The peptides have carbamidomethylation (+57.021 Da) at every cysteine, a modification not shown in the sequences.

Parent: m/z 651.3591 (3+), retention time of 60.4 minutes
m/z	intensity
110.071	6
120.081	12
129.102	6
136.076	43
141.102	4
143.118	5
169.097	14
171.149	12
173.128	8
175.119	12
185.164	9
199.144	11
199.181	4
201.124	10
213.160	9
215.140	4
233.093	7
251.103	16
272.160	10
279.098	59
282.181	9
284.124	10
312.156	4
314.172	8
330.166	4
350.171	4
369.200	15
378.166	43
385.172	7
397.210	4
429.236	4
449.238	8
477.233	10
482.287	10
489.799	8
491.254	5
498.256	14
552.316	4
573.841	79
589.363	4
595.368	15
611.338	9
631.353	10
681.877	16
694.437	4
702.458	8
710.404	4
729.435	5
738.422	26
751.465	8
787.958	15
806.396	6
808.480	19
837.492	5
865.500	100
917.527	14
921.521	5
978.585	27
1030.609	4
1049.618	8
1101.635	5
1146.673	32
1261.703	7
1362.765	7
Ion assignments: 175.119 is y1 | 369.200 is y3 | 482.287 is y4 | 595.368 is y5 | 694.437 is y6 | 751.465 is y7 | 808.480 is y8 | 865.500 is y9 | 978.585 is y10 | 489.799 is y10++ | 1049.618 is y11 | 1146.673 is y12 | 573.841 is y12++ | 1261.703 is y13 | 631.353 is y13++ | 1362.765 is y14 | 681.877 is y14++ | 738.422 is y15++ | 787.958 is y16++ | 837.492 is y17++ | 279.098 is b2 | 378.166 is b3 | 477.233 is b4 | 806.396 is b7 | 251.103 is a2 | 350.171 is a3 | 449.238 is a4 | 141.102 is int(PA-CO) | 169.097 is int(PA) | 171.149 is int(VV-CO) | 185.164 is int(VL-CO) | 199.144 is int(VV) | 213.160 is int(VL) | 215.140 is int(LT) | 282.181 is int(PAI) | 284.124 is int(DPA) | 312.156 is int(LTD-H2O) | 314.172 is int(DVV) | 330.166 is int(LTD) | 385.172 is int(TDPA) | 397.210 is int(DPAI) | 429.236 is int(VLTD) | 110.071 is imm(H) | 136.076 is imm(Y)
Leading candidate: YDVVLTDPAIGGGVLLGHR
Assignment confidence: secure, 99%
Error: +1.4 ppm; Explained intensity: 84%; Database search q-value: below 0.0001; Neutral mass: 1951.055 Da

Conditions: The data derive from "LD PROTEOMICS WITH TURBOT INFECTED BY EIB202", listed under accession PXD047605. The sample comes from Scophthalmus maximus. Sample conditions: material: liver lipid droplets; time: 48 hours post-injection; treatment: PBS injection (control). Proteins were digested with trypsin. Peptides were fragmented with HCD and the spectra were recorded on Q Exactive HF.